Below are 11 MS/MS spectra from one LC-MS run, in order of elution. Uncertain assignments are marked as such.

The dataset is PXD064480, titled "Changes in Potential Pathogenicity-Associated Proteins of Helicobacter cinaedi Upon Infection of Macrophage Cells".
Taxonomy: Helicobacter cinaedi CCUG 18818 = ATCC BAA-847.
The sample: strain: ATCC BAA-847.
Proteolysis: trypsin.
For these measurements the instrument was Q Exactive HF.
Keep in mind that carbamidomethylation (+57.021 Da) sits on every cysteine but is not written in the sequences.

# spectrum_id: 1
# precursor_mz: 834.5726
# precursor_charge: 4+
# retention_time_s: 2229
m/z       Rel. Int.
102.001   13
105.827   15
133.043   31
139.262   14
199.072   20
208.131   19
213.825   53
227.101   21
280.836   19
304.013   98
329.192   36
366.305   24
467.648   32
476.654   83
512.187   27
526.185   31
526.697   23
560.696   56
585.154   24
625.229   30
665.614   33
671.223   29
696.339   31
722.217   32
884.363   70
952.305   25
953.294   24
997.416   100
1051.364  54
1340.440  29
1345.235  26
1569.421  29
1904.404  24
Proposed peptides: not identified

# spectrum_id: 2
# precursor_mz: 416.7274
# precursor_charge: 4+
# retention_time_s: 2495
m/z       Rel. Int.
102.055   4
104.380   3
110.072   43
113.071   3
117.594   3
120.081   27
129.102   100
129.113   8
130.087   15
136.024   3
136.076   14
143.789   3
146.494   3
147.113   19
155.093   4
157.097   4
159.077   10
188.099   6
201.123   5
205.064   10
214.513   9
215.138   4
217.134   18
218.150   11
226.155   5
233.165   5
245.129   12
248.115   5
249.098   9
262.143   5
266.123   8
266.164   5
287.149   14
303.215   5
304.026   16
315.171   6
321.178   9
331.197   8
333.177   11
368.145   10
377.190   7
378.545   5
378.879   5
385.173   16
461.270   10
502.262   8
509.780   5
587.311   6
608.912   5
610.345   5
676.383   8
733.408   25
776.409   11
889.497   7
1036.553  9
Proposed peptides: {"TPFVRSSLCVEIQK": "fair, 65%", "something unlisted": "speculative, 35%"}
Marked peaks: immonium E at 102.06 | immonium F at 120.08 | y1-H2O at 129.10 | immonium R at 129.11 | y1-NH3 at 130.09 | y1 at 147.11 | y12++ at 733.41 | y6 at 776.41 | y7 at 889.50

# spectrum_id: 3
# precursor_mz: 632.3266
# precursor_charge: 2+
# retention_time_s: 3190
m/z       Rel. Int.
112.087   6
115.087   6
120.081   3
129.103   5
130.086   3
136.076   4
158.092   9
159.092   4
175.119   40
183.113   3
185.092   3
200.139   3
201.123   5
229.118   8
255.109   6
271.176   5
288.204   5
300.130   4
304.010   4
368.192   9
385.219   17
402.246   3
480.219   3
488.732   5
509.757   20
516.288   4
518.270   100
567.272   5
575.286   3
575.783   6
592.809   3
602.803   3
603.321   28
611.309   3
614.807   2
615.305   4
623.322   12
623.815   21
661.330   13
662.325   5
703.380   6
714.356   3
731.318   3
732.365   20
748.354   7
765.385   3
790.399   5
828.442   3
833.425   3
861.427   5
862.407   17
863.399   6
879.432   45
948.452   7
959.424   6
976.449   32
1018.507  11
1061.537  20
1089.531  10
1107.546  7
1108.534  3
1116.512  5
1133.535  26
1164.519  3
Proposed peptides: no peptide assigned

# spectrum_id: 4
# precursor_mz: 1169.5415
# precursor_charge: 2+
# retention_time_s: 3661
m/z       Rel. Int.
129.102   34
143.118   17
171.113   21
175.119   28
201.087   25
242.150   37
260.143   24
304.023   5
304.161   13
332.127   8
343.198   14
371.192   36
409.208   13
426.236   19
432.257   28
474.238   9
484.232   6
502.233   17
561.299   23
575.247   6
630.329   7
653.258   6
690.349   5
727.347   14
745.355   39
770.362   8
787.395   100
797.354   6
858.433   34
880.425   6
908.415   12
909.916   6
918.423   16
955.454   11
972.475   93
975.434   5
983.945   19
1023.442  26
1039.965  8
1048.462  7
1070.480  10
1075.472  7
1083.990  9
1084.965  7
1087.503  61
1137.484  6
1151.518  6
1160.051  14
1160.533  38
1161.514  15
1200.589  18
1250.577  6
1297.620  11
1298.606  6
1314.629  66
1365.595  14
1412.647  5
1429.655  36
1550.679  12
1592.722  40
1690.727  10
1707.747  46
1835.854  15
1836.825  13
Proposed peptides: unknown

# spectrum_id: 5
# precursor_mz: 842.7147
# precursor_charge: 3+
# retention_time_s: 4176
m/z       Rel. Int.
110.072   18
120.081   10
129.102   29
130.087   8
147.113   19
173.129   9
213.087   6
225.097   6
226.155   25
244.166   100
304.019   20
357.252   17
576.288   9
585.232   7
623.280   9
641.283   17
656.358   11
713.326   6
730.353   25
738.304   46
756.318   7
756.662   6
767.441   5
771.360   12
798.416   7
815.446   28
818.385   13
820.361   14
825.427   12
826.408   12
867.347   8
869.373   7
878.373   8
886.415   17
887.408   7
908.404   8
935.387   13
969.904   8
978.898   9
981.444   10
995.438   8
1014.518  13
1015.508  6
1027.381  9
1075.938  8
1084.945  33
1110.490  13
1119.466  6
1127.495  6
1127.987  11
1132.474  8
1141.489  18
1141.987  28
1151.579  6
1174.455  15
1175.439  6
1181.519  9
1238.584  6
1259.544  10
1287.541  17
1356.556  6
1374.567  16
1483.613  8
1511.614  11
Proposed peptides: unidentified

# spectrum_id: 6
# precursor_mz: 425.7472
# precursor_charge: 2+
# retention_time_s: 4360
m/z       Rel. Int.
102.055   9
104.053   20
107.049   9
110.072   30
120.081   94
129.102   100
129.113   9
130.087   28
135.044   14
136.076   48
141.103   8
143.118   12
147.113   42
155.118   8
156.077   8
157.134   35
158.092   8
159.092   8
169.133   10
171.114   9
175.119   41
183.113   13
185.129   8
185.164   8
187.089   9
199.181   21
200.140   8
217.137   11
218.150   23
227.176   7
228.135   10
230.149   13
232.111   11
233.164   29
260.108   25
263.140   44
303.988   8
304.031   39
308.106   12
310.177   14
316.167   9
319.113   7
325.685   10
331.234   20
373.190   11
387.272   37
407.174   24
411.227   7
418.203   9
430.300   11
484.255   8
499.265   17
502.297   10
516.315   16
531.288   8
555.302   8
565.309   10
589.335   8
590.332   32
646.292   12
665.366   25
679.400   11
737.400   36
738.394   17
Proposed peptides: {"IFCVLAK": "firm, 98%"}
Marked peaks: immonium F at 120.08 | y1-H2O at 129.10 | y1-NH3 at 130.09 | y1 at 147.11 | y2-H2O at 200.14 | y2 at 218.15 | a2 at 233.16 | y3 at 331.23 | CVL internal at 373.19 | FCV internal at 407.17 | y4 at 430.30 | y5 at 590.33 | y6 at 737.40

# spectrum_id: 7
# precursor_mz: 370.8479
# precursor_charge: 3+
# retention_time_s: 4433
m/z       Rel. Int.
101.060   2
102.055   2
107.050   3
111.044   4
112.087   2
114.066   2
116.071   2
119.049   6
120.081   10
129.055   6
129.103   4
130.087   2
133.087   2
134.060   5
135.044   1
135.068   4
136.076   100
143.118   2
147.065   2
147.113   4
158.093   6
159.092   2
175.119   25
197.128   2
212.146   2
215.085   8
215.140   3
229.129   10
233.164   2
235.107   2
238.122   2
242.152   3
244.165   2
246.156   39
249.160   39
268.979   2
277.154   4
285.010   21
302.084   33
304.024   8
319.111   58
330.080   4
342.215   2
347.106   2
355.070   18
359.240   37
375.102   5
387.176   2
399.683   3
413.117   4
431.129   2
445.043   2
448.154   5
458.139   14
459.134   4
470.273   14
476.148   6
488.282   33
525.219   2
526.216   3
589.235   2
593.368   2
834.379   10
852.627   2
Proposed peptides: unassigned

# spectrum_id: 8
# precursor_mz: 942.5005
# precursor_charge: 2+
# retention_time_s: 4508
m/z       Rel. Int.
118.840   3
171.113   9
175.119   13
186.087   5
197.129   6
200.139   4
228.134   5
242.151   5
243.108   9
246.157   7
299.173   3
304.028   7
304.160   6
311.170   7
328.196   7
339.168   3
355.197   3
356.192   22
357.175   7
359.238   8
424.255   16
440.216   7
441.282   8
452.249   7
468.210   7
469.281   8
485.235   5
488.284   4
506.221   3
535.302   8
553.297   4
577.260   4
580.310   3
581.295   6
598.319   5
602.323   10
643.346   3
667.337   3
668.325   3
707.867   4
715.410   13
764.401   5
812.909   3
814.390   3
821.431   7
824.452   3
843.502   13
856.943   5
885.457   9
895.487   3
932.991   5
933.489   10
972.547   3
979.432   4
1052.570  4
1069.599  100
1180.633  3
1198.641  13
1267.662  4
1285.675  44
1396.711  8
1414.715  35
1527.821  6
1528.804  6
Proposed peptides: no confident match

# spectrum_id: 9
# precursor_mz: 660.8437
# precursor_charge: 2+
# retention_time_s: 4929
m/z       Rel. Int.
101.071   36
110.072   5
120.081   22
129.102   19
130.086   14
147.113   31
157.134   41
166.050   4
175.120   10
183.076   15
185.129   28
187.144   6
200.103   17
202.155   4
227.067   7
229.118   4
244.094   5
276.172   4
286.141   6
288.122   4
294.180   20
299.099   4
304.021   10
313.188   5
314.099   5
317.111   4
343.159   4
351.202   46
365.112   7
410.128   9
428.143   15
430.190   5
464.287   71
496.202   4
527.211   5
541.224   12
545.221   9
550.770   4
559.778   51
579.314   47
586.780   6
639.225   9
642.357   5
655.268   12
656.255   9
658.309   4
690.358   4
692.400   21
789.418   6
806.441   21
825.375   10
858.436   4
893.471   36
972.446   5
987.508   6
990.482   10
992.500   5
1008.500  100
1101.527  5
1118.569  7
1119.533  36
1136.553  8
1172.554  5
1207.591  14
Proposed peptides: unknown

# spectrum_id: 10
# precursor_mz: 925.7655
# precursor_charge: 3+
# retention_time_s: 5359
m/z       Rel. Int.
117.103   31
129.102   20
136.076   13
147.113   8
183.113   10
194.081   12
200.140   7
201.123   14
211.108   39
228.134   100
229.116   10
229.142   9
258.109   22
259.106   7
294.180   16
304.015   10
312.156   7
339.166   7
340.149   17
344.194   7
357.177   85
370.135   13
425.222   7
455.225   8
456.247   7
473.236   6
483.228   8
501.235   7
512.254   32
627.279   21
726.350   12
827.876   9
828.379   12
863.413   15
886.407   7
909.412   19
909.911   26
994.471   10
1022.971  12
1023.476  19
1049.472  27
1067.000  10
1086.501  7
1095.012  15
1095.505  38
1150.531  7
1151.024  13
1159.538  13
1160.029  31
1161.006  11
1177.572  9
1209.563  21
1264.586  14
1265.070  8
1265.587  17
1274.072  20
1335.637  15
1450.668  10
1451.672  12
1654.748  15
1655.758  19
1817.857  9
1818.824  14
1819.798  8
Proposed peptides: no confident match

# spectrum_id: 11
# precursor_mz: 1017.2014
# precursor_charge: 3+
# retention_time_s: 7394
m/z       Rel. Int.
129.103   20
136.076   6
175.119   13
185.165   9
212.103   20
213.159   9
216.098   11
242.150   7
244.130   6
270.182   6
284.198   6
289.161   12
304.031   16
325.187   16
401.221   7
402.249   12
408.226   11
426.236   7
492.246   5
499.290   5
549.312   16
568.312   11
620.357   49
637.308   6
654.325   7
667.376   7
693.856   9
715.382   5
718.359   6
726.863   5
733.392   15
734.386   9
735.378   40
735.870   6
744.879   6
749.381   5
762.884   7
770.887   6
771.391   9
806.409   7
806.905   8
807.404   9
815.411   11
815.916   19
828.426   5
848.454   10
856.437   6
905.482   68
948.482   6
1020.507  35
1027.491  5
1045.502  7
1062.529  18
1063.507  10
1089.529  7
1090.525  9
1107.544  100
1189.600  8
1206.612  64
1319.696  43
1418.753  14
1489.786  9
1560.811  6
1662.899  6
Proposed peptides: unassigned